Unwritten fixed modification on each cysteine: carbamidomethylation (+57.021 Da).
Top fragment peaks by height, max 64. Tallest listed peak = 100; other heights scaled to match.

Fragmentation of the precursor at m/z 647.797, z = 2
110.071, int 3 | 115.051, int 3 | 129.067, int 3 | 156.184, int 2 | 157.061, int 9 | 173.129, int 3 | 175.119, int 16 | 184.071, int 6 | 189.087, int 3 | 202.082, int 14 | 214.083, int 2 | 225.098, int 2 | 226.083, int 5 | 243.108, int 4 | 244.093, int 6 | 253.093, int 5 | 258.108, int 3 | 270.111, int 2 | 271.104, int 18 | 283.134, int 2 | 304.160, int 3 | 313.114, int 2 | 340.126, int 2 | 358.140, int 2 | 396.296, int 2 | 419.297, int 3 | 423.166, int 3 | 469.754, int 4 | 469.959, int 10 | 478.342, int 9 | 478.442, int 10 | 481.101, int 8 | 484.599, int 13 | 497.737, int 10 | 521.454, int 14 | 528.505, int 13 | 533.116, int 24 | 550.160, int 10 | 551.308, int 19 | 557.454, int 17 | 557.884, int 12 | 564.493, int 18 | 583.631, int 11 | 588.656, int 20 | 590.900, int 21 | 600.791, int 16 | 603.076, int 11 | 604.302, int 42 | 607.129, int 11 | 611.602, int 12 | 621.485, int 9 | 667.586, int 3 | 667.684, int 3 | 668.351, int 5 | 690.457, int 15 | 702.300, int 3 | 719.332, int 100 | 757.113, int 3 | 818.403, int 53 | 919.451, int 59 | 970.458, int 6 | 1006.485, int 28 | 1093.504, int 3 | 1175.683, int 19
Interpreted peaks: 719.332 y6, 919.451 y8, 818.403 y7, 604.302 y5, 1006.485 y9, 271.104 b4-H2O, 175.119 y1, 202.082 b3, 184.071 b3-H2O, 115.051 b2, 304.160 y2, 258.108 internal QE, 1093.504 y10, 189.087 internal ST, 702.300 y6-NH3, 358.140 b5-H2O
Candidate sequences:
1) GGSSSTVDATQER, firm
Source protein: C2 NT-type domain-containing protein (Tb08.10J17.430, Q581A4) | Species: Trypanosoma brucei | Observed mass: 1293.579 Da | Stretches of unproven order: A9-Q11

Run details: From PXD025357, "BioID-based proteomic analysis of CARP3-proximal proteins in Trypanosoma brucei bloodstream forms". Organism of origin: Trypanosoma brucei. Sample details: material: cells; time: bloodstream form. Enzyme: trypsin. Measured on Q Exactive. The software merged each recognised isotope cluster into one peak at charge 1.